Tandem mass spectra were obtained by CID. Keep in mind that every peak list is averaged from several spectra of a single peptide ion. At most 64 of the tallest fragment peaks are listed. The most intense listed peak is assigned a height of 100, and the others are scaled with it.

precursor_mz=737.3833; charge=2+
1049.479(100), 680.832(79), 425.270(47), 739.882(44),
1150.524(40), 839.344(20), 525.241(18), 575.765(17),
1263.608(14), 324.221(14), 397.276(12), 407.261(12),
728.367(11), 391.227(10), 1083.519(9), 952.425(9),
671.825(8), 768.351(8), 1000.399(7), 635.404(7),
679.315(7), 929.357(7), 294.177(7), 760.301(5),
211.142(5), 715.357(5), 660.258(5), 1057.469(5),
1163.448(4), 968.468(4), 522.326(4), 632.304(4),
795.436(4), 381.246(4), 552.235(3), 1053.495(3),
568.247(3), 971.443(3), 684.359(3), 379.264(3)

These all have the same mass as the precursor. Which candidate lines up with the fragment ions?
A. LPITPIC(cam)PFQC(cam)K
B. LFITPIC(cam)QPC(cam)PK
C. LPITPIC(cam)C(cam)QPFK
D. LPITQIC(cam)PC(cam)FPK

C.

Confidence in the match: 99%
Annotated peaks: b2 at 211.142, y2 at 294.177, b3 at 324.221, y3 at 391.227, a4 at 397.276, b4-H2O at 407.261, b4 at 425.270, b5 at 522.326, y8^2 at 525.241, y9^2 at 575.765, y10^2 at 632.304, b6 at 635.404, y11-H2O^2 at 671.825, y5 at 679.315, y11^2 at 680.832, parent-H2O^2 at 728.367, b7 at 795.436, y6 at 839.344, y7 at 952.425, y8 at 1049.479, b9 at 1083.519, y9 at 1150.524, y10 at 1263.608